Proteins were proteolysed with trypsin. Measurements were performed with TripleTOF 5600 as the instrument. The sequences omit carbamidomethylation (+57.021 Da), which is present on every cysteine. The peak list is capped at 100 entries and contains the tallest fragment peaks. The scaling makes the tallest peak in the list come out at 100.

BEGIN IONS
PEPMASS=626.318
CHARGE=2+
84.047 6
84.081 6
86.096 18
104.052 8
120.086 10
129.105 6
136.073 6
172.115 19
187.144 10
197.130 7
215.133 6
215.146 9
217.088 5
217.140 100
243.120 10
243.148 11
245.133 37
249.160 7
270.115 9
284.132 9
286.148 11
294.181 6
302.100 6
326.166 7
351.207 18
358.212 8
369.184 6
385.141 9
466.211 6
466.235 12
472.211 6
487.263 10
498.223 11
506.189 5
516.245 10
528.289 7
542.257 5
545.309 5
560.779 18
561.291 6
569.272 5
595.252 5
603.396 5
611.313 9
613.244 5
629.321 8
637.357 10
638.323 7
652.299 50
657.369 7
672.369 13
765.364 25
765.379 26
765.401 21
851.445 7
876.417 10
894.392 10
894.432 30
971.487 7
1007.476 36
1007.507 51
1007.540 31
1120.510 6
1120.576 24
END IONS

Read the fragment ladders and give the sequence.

For precursor m/z 626.318 and charge 2+: neutral mass 1250.621 Da.

y-ion series, C-terminus onward, starting at 19.018 (water plus a proton):
y2 294.181: +275.163 = a gap that may be F + K (this step gives no order)
y3 351.207: +57.026 = G
y4 466.235: +115.028 = D
y 652.299: +186.064 = a gap that may be W, or A + D, or E + G (this step gives no order)
y 765.379: +113.080 = L/I
y 894.432: +129.053 = E
y 1007.507: +113.075 = L/I
y 1120.576: +113.069 = L/I
Delta mass, final y ion to intact peptide (MH+): 131.05 = M

b-ion ladder, read starting at the N-terminus, from a single proton (1.007):
b2 245.133: +244.126 = a gap that may be F + P, or L/I + M (this step gives no order)
b3 358.212: +113.079 = L/I
b4 487.263: +129.051 = E
b6 657.369: +170.106 = a gap that may be A + V, or G + L/I (this step gives no order)

The complement of y 652.299 lies 57.03 from b 657.369: G
The complement of y 466.235 lies 129.03 from b 657.369: E

The steps fix MLLELGEDG[gap 275.163], where a mass stands for residues that they leave open. I and L are not distinguished.

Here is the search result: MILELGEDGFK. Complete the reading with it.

The gap of 275.163 is FK, calculated 275.163.
Whole peptide: calculated 1250.622 Da, measured 1250.621.

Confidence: very high, 99%
Matched peaks:
* 294.181 = y2
* 351.207 = y3
* 466.235 = y4
* 652.299 = y6
* 765.379 = y7
* 894.432 = y8
* 1007.507 = y9
* 1120.576 = y10
* 245.133 = b2
* 358.212 = b3
* 487.263 = b4
* 657.369 = b6
* 876.417 = y8-H2O
* 217.140 = a2
* 302.100 = int GED
* 84.081 = imm K-NH3
* 86.096 = imm L/I
* 104.052 = imm M